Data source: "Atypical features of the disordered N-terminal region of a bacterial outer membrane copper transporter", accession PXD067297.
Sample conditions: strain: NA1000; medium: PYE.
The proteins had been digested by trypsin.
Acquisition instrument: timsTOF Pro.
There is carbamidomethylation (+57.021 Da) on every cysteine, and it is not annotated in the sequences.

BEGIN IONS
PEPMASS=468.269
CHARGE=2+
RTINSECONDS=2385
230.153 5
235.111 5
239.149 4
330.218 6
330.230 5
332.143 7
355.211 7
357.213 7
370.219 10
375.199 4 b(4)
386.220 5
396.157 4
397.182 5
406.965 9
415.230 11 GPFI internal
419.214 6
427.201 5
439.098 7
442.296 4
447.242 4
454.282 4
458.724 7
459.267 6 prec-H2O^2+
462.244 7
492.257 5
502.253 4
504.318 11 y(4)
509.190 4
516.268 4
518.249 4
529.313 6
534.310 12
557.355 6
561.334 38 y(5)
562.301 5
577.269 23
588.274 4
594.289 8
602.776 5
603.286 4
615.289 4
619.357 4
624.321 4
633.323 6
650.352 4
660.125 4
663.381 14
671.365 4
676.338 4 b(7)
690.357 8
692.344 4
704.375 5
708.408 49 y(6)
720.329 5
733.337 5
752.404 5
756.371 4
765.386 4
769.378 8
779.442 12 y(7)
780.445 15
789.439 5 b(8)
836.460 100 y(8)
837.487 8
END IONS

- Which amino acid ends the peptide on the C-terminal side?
  K (lysine).

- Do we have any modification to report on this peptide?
  The answer is no.

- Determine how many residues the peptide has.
  Its length is 9 residues.

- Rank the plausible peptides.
  VGAFGPFIK
Match confidence: 99%

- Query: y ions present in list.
  y4, y5, y6, y7 and y8.

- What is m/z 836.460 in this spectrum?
  m/z 836.460, ion y(8), the last 8 residues (GAFGPFIK), charge 1+.

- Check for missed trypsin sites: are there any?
  No, none.